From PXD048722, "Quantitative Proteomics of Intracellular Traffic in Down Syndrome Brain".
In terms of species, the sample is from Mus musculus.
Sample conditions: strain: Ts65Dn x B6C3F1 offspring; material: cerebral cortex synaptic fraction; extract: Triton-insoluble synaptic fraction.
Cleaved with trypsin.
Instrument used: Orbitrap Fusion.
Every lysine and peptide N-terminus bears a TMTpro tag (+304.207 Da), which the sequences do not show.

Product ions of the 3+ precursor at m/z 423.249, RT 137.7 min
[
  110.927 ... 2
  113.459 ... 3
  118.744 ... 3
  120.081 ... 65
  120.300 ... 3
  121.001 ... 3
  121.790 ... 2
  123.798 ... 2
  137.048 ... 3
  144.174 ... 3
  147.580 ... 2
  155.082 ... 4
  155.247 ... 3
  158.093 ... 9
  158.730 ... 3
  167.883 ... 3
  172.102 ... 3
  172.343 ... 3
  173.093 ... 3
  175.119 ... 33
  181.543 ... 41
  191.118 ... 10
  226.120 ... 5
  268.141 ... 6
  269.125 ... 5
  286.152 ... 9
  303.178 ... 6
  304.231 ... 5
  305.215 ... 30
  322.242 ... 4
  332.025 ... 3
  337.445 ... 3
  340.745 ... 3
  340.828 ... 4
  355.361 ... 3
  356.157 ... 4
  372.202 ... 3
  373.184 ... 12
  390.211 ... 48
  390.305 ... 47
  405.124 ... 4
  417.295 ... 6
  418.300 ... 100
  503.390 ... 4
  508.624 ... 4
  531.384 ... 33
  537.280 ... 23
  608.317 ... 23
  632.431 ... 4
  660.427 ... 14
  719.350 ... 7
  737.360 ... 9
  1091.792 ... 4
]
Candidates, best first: {"LIEAFSQR": "very strong"}
Elemental formula: C51[13C]7H95N13[15N]2O16 | Calculated mass: 1266.7257 Da | Explained intensity: 75% | Cleavages seen: 7 of 7 | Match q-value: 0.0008 | Measured neutral mass: 1266.725 Da | Residues the ladder does not order: none
Annotated peaks: 120.081 F immonium, 158.093 y1-NH3+, 175.119 y1+, 286.152 y2-NH3+, 303.178 y2+, 305.215 whole tag, 372.202 y3-H2O+, 373.184 y3-NH3+, 390.211 y3+, 390.305 a1+, 418.300 b1+, 503.390 a2+, 531.384 b2+, 537.280 y4+, 608.317 y5+, 632.431 a3+, 660.427 b3+, 719.350 y6-H2O+, 737.360 y6+